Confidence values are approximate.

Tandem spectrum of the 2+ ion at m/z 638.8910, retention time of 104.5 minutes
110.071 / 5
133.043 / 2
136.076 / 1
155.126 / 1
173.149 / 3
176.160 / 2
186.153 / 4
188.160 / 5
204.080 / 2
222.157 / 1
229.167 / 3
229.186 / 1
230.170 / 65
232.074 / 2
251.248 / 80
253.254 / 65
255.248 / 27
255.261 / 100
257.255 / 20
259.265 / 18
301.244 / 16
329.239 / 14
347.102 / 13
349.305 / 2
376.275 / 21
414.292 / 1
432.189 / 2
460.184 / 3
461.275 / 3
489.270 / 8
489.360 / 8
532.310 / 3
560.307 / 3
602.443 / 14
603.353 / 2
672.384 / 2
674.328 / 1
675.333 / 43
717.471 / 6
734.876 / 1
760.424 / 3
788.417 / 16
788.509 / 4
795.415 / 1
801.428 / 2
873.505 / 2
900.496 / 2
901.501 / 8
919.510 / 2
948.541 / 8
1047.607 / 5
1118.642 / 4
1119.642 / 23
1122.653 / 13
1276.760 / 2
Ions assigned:
* 133.043 = immonium C(cam)
* 230.170 = tag ion
* 301.244 = a1
* 329.239 = b1
* 347.102 = C[+57.0215]AD internal
* 376.275 = y1
* 460.184 = C[+57.0215]ADL internal
* 461.275 = a2
* 489.270 = b2
* 489.360 = y2
* 532.310 = a3
* 560.307 = b3
* 602.443 = y3
* 675.333 = b4
* 717.471 = y4
* 760.424 = a5
* 788.417 = b5
* 788.509 = y5
* 873.505 = a6
* 901.501 = b6
* 948.541 = y6
Peptide call: [+229.1629]-VC[+57.0215]ADLIK[+229.1629] [high]
Theoretical neutral mass: 1275.7626 Da | Precursor mass error: +3.8 ppm | Matched intensity: 39% | Bond coverage: 6 of 6 | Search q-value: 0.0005 | Protein match: Small ribosomal subunit protein uS10 (MGAL_10B003180, A0A8B6BRL7) | Neutral mass: 1275.767 Da

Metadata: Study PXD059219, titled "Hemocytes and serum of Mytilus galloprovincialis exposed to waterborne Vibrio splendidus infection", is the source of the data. Derived from Mytilus galloprovincialis. Experimental condition: run type: fraction series; material: hemocytes; tmt mix: 5 control and 5 Vibrio splendidus infected pools; fraction: high pH fraction 6. The peptides result from digestion with trypsin. The measurements were made on LTQ Orbitrap Elite.